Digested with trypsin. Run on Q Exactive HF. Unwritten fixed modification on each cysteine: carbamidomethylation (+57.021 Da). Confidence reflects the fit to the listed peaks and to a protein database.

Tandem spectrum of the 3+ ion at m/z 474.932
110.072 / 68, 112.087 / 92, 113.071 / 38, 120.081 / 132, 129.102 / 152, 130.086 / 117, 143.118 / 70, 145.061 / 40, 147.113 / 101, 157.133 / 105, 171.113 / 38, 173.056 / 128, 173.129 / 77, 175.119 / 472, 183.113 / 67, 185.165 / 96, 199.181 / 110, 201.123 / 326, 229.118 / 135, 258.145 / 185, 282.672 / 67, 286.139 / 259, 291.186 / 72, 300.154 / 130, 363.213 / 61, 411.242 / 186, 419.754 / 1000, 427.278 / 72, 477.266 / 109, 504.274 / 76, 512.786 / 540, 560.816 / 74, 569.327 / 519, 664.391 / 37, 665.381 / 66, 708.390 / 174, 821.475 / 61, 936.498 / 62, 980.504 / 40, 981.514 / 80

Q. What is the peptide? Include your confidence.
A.
1) DGIIADLGSHLRR (very high, 99%)

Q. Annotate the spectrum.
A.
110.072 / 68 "imm. H", 112.087 / 92 "imm. R-NH3", 113.071 / 38 "?", 120.081 / 132 "?", 129.102 / 152 "?", 130.086 / 117 "?", 143.118 / 70 "int GI-CO", 145.061 / 40 "a2", 147.113 / 101 "?", 157.133 / 105 "?", 171.113 / 38 "int GI", 173.056 / 128 "b2", 173.129 / 77 "?", 175.119 / 472 "y1", 183.113 / 67 "?", 185.165 / 96 "?", 199.181 / 110 "?", 201.123 / 326 "int DL-CO", 229.118 / 135 "int DL", 258.145 / 185 "a3", 282.672 / 67 "y4-NH3^2", 286.139 / 259 "b3", 291.186 / 72 "y4^2", 300.154 / 130 "int IAD", 363.213 / 61 "y6^2", 411.242 / 186 "y7-NH3^2", 419.754 / 1000 "y7^2", 427.278 / 72 "y3-NH3", 477.266 / 109 "y8^2", 504.274 / 76 "y9-NH3^2", 512.786 / 540 "y9^2", 560.816 / 74 "y10-NH3^2", 569.327 / 519 "y10^2", 664.391 / 37 "?", 665.381 / 66 "?", 708.390 / 174 "y6-NH3", 821.475 / 61 "y7-NH3", 936.498 / 62 "y8-NH3", 980.504 / 40 "?", 981.514 / 80 "?"

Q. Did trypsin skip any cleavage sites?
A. 1, located after R12.

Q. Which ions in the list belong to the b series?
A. b2 and b3.

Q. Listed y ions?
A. y1, y4, y6, y7, y8, y9 and y10.